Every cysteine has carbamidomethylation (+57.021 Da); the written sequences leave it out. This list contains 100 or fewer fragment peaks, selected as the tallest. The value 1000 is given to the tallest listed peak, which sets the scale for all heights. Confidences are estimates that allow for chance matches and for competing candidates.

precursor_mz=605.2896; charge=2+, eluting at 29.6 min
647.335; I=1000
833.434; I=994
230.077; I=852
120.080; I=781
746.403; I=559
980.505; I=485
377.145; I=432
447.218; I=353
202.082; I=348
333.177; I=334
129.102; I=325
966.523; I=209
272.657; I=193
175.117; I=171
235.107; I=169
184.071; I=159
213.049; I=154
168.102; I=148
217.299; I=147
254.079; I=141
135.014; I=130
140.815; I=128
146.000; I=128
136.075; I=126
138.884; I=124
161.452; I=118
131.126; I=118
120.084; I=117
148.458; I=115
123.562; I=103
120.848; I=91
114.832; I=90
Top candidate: NDFSVTVNGEK (99%)
Molecular formula: C51H80N14O20
Calculated mass: 1208.5673 Da
Share of listed intensity explained: 73%
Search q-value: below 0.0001
Protein match: D-alanine--D-alanine ligase (ddl, A5FGN3)
Protein positions: 61-71
Protein's organism: Flavobacterium johnsoniae
Measured neutral mass: 1208.565 Da
Residues the ladder does not order: N1-D2, T6-V7, G9-K11
Labelled peaks:
120.080  F immonium
129.102  y1-H2O
202.082  a2
213.049  b2-NH3
230.077  b2
235.107  internal FS
333.177  y3
377.145  b3
447.218  y4
647.335  y6
746.403  y7
833.434  y8
980.505  y9

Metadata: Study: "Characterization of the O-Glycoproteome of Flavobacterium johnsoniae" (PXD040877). organism=Flavobacterium johnsoniae UW101. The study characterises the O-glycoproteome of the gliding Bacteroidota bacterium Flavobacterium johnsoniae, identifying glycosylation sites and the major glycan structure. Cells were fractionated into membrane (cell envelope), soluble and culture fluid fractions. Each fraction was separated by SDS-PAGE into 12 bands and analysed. Sample conditions: strain: UW101; extract: SDS-PAGE gel bands, trypsin digest. Peptides were generated by digestion with trypsin. MS instrument: Orbitrap Fusion Lumos.